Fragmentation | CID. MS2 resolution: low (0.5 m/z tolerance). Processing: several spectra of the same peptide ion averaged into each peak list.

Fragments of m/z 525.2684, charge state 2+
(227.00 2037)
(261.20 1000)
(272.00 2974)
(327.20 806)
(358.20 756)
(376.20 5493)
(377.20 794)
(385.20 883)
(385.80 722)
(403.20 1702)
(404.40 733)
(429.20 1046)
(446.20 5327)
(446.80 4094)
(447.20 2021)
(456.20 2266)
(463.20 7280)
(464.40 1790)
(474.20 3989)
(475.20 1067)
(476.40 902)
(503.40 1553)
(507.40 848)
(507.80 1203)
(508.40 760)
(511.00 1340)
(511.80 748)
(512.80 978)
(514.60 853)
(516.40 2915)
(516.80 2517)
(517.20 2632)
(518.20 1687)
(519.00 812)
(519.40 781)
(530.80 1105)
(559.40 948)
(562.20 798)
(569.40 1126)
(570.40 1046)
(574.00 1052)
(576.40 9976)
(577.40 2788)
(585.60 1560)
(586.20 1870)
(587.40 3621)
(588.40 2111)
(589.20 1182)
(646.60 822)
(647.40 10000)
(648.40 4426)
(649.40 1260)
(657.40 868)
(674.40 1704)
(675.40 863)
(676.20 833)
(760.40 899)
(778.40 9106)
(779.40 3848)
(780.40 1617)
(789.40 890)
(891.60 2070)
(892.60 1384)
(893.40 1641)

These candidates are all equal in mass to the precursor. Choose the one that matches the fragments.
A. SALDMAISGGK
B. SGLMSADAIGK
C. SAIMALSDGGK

The answer is C, SAIMALSDGGK.

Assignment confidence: firm
Interpreted peaks: 261.20 [y3] | 376.20 [y4] | 463.20 [y5] | 576.40 [y6] | 647.40 [y7] | 778.40 [y8] | 891.60 [y9] | 403.20 [b4] | 474.20 [b5] | 587.40 [b6] | 674.40 [b7] | 789.40 [b8] | 358.20 [y4-H2O] | 760.40 [y8-H2O] | 385.20 [b4-H2O] | 456.20 [b5-H2O] | 569.40 [b6-H2O] | 446.20 [y9 2+ or y5-NH3] | 516.40 [precursor-H2O 2+] | 377.20 [y4 isotope] | 464.40 [y5 isotope] | 475.20 [b5 isotope] | 577.40 [y6 isotope] | 648.40 [y7 isotope] | 675.40 [b7 isotope] | 779.40 [y8 isotope] | 892.60 [y9 isotope]